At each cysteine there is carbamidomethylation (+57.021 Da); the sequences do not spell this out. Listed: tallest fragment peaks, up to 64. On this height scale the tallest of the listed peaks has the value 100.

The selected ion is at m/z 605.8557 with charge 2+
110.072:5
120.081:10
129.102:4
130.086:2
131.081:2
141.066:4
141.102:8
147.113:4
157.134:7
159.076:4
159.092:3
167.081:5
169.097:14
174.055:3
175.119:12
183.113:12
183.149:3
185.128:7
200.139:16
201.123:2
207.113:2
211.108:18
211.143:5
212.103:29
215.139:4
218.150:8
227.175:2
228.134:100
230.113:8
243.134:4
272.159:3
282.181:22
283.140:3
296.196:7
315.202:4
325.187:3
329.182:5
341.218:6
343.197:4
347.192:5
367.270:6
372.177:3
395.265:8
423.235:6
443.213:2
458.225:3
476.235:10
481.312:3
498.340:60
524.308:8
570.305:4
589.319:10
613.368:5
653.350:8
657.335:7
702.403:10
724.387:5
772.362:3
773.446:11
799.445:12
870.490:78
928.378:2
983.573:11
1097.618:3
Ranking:
1. INLPALLEEAK - confident
Mods: none
Elemental formula: C55H95N13O17
Monoisotopic mass: 1209.6969 Da
Error: -0.0 ppm
Bonds covered: 10 of 10
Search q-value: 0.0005
Source protein: RING finger protein 17 (LOC118269664, A0A9R0D5I7)
Protein positions: 343-353
Organism: Spodoptera frugiperda
Measured neutral mass: 1209.697 Da
Residues the ladder does not order: none
Peak annotations: 129.102 is y1-18 | 130.086 is y1-17 | 141.102 is internal PA-28 | 147.113 is y1 | 157.134 is internal AL-28 | 169.097 is internal PA | 183.149 is internal LP-28 | 185.128 is internal AL | 200.139 is a2 | 201.123 is y2-17 | 211.108 is b2-17 | 211.143 is internal LP | 215.139 is internal LE-28 | 218.150 is y2 | 227.175 is internal LL | 228.134 is b2 | 243.134 is internal LE | 282.181 is internal LPA | 325.187 is internal NLP | 329.182 is y3-18 | 341.218 is b3 | 347.192 is y3 | 372.177 is internal LEE | 395.265 is internal LPAL | 443.213 is internal LEEA | 458.225 is y4-18 | 476.235 is y4 | 524.308 is internal PALLE | 589.319 is y5 | 653.350 is internal PALLEE | 702.403 is y6 | 773.446 is y7 | 870.490 is y8 | 983.573 is y9 | 1097.618 is y10

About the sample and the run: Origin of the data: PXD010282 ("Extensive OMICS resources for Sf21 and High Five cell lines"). The study covers Spodoptera frugiperda and Trichoplusia ni. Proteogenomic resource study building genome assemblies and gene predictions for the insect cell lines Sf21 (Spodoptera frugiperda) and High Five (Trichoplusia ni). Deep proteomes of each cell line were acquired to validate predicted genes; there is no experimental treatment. Sample conditions: strain: Sf21; material: cells; extract: tryptic peptides, high pH reversed-phase prefractionated; method: MaxQuant Andromeda peak list, HCD FTMS. Peptides were generated by digestion with trypsin. The peak lists were processed by MaxQuant, which moves fragments of known charge to their 1+ m/z.